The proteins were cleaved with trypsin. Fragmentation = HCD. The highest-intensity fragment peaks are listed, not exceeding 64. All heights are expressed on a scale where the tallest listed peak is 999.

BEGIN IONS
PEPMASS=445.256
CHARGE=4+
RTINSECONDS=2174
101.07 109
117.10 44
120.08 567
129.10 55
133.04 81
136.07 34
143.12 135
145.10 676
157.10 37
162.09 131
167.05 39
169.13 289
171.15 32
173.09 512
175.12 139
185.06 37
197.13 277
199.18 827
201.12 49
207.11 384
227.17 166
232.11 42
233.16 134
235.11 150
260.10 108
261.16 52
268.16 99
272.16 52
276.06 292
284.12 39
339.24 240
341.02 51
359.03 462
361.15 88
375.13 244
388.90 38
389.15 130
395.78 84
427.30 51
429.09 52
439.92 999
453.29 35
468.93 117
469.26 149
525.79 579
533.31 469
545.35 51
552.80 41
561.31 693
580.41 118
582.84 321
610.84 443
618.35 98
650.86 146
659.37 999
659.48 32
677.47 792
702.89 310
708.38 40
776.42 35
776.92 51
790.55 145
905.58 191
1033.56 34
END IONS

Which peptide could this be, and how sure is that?
- IIFSPVAPKEEHVRR - 99%

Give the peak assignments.
y(11) 3+ 439.92
y(11) 2+ 659.37
a(2) 199.18
y(9) 2+ 561.31
y(8) 2+ 525.79
immonium F 120.08
y(10) 2+ 610.84
internal FS-CO 207.11
y(12) 2+ 702.89
internal PV-CO 169.13
internal PV 197.13
b(2) 227.17
internal FS 235.11
y(12) 3+ isotope 469.26
y(11)-NH3 2+ 650.86
y(1) 175.12
internal IF-CO 233.16
y(12) 3+ 468.93
internal PVA 268.16
internal IF 261.16
y(13) 2+ isotope 776.92
y(9)-NH3 2+ 552.80
y(13) 2+ 776.42

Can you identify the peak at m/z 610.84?
The ion at m/z 610.84 is y(10) 2+, corresponding to the last 10 residues (VAPKEEHVRR), charge 2+.

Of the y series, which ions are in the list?
y1, y8, y9, y10, y11, y12 and y13.